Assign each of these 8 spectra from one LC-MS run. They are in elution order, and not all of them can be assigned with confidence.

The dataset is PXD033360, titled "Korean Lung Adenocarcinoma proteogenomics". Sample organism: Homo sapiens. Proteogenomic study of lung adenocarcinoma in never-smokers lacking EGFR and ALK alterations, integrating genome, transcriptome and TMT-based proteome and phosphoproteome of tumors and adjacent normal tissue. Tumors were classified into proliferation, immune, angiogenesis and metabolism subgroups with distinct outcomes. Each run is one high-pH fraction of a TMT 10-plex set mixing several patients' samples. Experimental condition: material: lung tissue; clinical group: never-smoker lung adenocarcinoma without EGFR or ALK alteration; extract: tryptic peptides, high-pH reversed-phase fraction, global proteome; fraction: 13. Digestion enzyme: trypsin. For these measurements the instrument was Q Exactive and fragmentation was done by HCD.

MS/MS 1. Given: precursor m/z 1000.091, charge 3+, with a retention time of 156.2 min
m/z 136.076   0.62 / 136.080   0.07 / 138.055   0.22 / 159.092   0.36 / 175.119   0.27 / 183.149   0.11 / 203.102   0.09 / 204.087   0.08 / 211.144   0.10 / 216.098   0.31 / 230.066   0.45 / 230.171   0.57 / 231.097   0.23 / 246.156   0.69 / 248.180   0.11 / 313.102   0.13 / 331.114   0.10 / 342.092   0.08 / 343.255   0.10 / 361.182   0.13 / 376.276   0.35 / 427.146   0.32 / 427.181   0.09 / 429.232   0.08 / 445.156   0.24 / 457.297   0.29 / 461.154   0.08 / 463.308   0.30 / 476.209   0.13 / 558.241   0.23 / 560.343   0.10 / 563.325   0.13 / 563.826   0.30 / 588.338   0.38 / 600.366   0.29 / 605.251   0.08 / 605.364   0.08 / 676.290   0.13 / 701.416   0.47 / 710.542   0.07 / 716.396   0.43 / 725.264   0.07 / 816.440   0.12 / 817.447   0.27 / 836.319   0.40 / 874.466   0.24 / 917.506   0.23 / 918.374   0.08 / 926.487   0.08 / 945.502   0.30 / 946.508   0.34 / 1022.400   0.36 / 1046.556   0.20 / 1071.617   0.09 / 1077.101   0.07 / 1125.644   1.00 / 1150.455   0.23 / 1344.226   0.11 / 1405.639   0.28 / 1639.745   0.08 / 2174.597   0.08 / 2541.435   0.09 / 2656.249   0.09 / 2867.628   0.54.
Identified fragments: immonium Y = 136.076; immonium W = 159.092; y1 = 175.119; TE-CO internal = 203.102; intact tag = 230.171; TE internal = 231.097; y2 = 246.156; b1 = 343.255; y3 = 361.182; b2 = 457.297; TEDD internal = 461.154; y4 = 476.209; a3 = 560.343; b3 = 588.338; y5 = 605.251; y6 = 676.290; b4 = 716.396; b5 = 817.447; y7 = 836.319; b6 = 874.466; a7 = 917.506; b7 = 945.502; b7 isotope = 946.508; y8 = 1022.400; b8 = 1046.556; y10 = 1150.455; b11 = 1405.639
Ranked matches:
#1 [+229.1629]-LNMQTGATEDDYYDGAWC[+57.0215]AEDDAR at M+2 (confidence 99%)
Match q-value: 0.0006
From protein: Adipocyte enhancer-binding protein 1 (AEBP1, Q8IUX7)

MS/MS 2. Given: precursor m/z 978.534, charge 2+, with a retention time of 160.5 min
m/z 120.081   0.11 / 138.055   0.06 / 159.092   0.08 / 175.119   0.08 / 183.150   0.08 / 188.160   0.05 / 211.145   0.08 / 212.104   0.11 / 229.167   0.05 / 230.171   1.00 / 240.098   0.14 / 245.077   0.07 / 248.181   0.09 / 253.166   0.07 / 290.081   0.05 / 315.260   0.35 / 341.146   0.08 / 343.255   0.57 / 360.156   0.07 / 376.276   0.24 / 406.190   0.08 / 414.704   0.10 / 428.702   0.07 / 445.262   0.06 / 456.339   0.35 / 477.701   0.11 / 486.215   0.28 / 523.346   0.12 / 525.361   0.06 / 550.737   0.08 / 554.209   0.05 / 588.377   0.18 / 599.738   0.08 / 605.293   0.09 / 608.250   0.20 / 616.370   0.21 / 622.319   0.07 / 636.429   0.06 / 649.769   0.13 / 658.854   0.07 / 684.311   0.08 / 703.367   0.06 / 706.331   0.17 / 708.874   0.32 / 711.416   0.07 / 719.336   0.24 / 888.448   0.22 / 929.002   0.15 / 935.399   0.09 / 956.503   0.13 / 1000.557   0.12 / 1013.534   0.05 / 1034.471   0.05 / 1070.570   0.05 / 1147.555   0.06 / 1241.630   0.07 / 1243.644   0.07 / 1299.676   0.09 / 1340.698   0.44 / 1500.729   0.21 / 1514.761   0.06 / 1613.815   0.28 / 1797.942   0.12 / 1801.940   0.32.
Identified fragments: immonium F = 120.081; PGG internal = 212.104; intact tag = 230.171; a1 = 315.260; PGGE internal = 341.146; b1 = 343.255; b2 = 456.339; a3 = 588.377; b3 = 616.370; b10++ = 658.854; b7 = 956.503; y9 = 1000.557; b8 = 1013.534; y12 = 1243.644; b10-NH3 = 1299.676; y13 = 1340.698; y14 = 1500.729; y15 = 1613.815
Ranked matches:
#1 [+229.1629]-ILC[+57.0215]PGGEGFRPNPITV (confidence 85%)
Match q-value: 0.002
From protein: Fibrillin-1 (FBN1, P35555)

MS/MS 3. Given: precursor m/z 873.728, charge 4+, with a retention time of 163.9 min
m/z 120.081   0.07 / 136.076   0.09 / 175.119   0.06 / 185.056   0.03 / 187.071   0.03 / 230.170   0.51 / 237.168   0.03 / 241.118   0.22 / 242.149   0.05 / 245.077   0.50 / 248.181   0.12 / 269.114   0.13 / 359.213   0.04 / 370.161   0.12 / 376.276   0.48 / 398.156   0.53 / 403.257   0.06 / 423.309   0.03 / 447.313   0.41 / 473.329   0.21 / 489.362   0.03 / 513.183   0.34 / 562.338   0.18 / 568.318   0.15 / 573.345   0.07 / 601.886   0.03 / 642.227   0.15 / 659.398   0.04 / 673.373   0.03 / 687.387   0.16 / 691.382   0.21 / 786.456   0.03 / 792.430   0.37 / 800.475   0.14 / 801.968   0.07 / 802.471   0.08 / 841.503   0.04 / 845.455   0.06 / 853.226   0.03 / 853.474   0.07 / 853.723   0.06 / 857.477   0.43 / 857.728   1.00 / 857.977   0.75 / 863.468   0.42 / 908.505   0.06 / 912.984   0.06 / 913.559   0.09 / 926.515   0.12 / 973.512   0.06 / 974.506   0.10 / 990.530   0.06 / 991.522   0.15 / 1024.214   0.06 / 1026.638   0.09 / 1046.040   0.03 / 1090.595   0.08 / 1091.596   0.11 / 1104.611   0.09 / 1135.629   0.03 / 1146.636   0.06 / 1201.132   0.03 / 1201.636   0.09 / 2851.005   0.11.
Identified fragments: immonium Y = 136.076; intact tag = 230.170; b1 = 359.213; y1 = 376.276; y5++ = 403.257; y8++ = 568.318; b3 = 573.345; b4 = 687.387; b5 = 800.475; y14++ = 912.984; b6 = 913.559; y24+++ = 973.512; b7 = 1026.638; y8 = 1135.629
Ranked matches:
#1 [+229.1629]-ETLNLLLPEIMP[+15.9949]GLIQGYDNSESSVRK[+229.1629] at M+1 (confidence 55%)
#2 [+229.1629]-ETLNLLLPEIM[+15.9949]PGLIQGYDNSESSVRK[+229.1629] at M+1 (confidence 30%)
The doubt is over which residue is modified.
From protein: CLIP-associating protein 2 (CLASP2, O75122)

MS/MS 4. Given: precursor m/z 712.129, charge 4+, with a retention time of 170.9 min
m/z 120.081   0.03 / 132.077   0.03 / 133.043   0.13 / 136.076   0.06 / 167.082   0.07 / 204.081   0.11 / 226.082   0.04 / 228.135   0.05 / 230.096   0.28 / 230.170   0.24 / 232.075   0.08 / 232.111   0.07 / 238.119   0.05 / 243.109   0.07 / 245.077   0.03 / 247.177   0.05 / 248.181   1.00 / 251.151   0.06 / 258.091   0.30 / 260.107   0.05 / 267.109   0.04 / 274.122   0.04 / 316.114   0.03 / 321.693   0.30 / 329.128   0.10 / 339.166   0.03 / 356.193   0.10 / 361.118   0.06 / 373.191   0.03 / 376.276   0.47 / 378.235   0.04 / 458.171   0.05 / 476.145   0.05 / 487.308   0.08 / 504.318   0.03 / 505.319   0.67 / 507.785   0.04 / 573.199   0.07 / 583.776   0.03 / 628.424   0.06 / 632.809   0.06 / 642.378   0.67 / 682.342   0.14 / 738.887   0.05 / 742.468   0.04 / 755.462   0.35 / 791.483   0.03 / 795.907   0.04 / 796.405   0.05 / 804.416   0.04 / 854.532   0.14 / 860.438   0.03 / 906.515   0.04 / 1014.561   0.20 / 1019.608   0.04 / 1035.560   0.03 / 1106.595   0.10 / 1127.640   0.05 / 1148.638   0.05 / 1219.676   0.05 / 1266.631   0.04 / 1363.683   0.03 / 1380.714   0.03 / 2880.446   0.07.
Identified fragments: immonium C(cam) = 133.043; immonium Y = 136.076; C[+57.0215]A-CO internal = 204.081; LN internal = 228.135; intact tag = 230.170; C[+57.0215]A internal = 232.075; C[+57.0215]V-CO internal = 232.111; NQ internal = 243.109; ED internal = 245.077; LH internal = 251.151; C[+57.0215]V internal = 260.107; HE internal = 267.109; LC[+57.0215] internal = 274.122; AED internal = 316.114; y3++ = 321.693; LNQ internal = 356.193; C[+57.0215]AE internal = 361.118; LC[+57.0215]V internal = 373.191; y1 = 376.276; y4++ = 378.235; C[+57.0215]AED internal = 476.145; y2-H2O = 487.308; y2 = 505.319; y6++ = 507.785; y3 = 642.378; y4 = 755.462; y5 = 854.532; y6 = 1014.561; y7 = 1127.640; b10 = 1363.683
Ranked matches:
#1 [+229.1629]-PC[+57.0215]AEDYLSVVLNQLC[+57.0215]VLHEK[+229.1629] (confidence 90%)
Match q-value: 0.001
From protein: Albumin (ALB, P02768)

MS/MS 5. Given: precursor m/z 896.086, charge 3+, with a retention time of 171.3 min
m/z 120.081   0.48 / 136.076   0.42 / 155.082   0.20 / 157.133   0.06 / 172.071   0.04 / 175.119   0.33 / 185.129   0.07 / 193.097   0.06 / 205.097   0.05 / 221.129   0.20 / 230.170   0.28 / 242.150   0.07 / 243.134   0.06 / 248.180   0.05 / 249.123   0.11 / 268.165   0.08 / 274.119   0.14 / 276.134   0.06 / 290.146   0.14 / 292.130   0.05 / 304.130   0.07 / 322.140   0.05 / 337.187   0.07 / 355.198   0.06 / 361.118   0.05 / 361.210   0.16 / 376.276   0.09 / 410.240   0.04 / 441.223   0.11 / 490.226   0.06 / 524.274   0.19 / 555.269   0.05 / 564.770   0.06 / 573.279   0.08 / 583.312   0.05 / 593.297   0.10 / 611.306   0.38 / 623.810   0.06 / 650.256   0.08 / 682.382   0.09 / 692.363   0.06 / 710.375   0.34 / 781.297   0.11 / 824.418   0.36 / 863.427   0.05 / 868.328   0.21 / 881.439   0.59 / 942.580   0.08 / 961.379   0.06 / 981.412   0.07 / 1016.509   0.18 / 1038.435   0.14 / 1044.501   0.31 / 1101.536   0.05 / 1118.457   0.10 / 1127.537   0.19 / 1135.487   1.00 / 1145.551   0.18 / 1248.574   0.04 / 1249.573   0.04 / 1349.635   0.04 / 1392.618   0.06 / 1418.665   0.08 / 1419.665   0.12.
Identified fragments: immonium F = 120.081; immonium Y = 136.076; PG internal = 155.082; NG internal = 172.071; y1 = 175.119; FG internal = 205.097; TF-CO internal = 221.129; intact tag = 230.170; TF internal = 249.123; LPG internal = 268.165; FGS-H2O internal = 274.119; y2 = 290.146; FGS internal = 292.130; GYT-H2O internal = 304.130; GYT internal = 322.140; GSLP internal = 355.198; C[+57.0215]AE internal = 361.118; b1 = 361.210; y4 = 490.226; b2 = 524.274; a3 = 583.312; b3-H2O = 593.297; b3 = 611.306; y5 = 650.256; a4 = 682.382; b4-H2O = 692.363; b4 = 710.375; y6 = 781.297; b5 = 824.418; b6-H2O = 863.427; y7 = 868.328; b6 = 881.439; y8 = 981.412; a7 = 1016.509; y9 = 1038.435; b7 = 1044.501; y10-NH3 = 1118.457; b8-H2O = 1127.537; y10 = 1135.487; b8 = 1145.551; y11 = 1248.574; y11 isotope = 1249.573; b10 = 1349.635; y13 = 1392.618; b11-H2O = 1418.665; b11-H2O isotope = 1419.665
Ranked matches:
#1 [+229.1629]-MYSVNGYTFGSLPGLSMC[+57.0215]AEDR at M+2 (confidence 99%)
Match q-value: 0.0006
From protein: Ceruloplasmin (CP, P00450)

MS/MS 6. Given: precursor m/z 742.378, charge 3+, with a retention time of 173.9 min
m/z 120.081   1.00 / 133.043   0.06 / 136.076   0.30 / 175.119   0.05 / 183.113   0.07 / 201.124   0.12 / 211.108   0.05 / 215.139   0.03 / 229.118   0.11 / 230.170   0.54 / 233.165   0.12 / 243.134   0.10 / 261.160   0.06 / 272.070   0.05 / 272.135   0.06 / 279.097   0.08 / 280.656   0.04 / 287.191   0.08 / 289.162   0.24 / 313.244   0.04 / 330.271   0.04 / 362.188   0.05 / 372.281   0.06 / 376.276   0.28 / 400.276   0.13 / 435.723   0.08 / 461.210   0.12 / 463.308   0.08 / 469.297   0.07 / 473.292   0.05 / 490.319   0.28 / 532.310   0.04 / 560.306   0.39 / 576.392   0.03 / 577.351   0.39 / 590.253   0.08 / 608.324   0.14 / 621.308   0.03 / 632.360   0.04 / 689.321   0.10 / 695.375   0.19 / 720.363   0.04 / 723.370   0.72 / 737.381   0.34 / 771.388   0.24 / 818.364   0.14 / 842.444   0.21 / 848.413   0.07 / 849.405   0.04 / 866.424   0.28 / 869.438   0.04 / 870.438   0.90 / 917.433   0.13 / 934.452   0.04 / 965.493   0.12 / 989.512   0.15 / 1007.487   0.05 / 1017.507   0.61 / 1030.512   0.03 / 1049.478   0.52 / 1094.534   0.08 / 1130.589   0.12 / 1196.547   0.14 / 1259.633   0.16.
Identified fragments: immonium F = 120.081; immonium C(cam) = 133.043; immonium Y = 136.076; EV-CO internal = 201.124; EV-H2O internal = 211.108; IE-CO internal = 215.139; EV internal = 229.118; intact tag = 230.170; FI-CO internal = 233.165; IE internal = 243.134; FI internal = 261.160; b1 = 287.191; a2 = 372.281; y1 = 376.276; b2 = 400.276; y2-NH3 = 473.292; y2 = 490.319; a3 = 532.310; b3 = 560.306; y3 = 577.351; a4 = 695.375; b4 = 723.370; y4 = 737.381; a5 = 842.444; y5-H2O = 848.413; y5-NH3 = 849.405; y5 = 866.424; b5 = 870.438; y6 = 965.493; a6 = 989.512; b6 = 1017.507; y7 = 1094.534; b7 = 1130.589; b8 = 1259.633
Ranked matches:
#1 [+229.1629]-GIC[+57.0215]YFFIEVEC[+57.0215]SNK[+229.1629] at M+1 (confidence 99%)
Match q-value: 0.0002
From protein: Cytosolic non-specific dipeptidase (CNDP2, Q96KP4)

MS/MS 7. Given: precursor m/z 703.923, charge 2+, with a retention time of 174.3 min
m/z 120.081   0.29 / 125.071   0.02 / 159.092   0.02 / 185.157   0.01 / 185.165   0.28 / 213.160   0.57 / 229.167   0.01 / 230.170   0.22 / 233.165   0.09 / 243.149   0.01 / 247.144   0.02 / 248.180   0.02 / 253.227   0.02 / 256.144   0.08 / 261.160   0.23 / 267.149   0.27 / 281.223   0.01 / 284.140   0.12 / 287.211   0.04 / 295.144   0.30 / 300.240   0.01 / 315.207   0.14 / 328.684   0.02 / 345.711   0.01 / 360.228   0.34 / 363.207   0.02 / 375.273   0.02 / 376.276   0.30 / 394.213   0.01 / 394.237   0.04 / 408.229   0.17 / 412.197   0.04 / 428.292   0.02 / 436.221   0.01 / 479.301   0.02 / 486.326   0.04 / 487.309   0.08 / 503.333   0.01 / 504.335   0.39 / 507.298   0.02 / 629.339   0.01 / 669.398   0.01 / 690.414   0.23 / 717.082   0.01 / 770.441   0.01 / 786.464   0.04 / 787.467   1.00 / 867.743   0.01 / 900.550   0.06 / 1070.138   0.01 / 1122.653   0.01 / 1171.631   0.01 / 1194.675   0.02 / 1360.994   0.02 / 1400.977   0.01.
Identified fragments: immonium F = 120.081; immonium W = 159.092; a2 = 185.165; b2 = 213.160; intact tag = 230.170; IF-CO internal = 233.165; PW-CO internal = 256.144; IF internal = 261.160; FF-CO internal = 267.149; PW internal = 284.140; FF internal = 295.144; b3 = 360.228; y1 = 376.276; y4++ = 394.237; IFF internal = 408.229; PWQ internal = 412.197; a4 = 479.301; y2-H2O = 486.326; y2-NH3 = 487.309; y2 = 504.335; b4 = 507.298; y3 = 690.414; y4-NH3 = 770.441; y4 = 787.467; y5 = 900.550
Ranked matches:
#1 VIFFLPWQK[+229.1629] (confidence 99%)
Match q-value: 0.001
From protein: Glycerol-3-phosphate dehydrogenase, mitochondrial (GPD2, P43304)

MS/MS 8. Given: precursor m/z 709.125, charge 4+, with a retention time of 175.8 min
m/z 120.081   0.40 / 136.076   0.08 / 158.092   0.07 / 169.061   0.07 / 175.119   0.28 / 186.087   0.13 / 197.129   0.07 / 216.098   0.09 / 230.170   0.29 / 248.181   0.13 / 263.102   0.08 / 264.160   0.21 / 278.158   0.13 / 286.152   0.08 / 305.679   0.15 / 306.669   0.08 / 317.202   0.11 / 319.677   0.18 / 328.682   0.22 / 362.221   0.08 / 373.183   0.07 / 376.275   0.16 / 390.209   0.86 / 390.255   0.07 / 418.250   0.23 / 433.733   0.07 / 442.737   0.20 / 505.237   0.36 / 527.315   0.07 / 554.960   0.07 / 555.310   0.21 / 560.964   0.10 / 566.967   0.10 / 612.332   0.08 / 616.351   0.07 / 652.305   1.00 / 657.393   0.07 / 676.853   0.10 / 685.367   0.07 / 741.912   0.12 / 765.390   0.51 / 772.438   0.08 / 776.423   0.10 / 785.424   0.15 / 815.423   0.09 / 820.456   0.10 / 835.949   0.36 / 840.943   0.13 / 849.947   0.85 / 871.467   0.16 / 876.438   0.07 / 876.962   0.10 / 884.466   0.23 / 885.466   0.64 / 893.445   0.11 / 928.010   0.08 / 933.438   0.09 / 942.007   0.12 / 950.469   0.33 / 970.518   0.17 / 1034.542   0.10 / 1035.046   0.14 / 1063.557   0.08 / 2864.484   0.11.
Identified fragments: immonium F = 120.081; y1-NH3 = 158.092; y1 = 175.119; GQ internal = 186.087; SQ internal = 216.098; intact tag = 230.170; FD internal = 263.102; b3++ = 278.158; y2-NH3 = 286.152; b1 = 317.202; b4-H2O++ = 319.677; b4++ = 328.682; y3-NH3 = 373.183; y3 = 390.209; a2 = 390.255; b2 = 418.250; b6-H2O++ = 433.733; b6++ = 442.737; y4 = 505.237; a3 = 527.315; b3 = 555.310; b13+++ = 566.967; b9-NH3++ = 612.332; y5 = 652.305; b10-NH3++ = 676.853; b10++ = 685.367; b11++ = 741.912; y6 = 765.390; b12-H2O++ = 776.423; b12++ = 785.424; b13-H2O++ = 840.943; b13++ = 849.947; b6 = 884.466; b14++ = 885.466; y7 = 893.445; y8-NH3 = 933.438; b15++ = 942.007; y8 = 950.469; b16++ = 970.518; b17++ = 1034.542; b17++ isotope = 1035.046; y9 = 1063.557
Ranked matches:
#1 [+229.1629]-STHTLDLSRELSEALGQIFDSQR at M+1 (confidence 99%)
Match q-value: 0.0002
From protein: Galectin-3-binding protein (LGALS3BP, Q08380)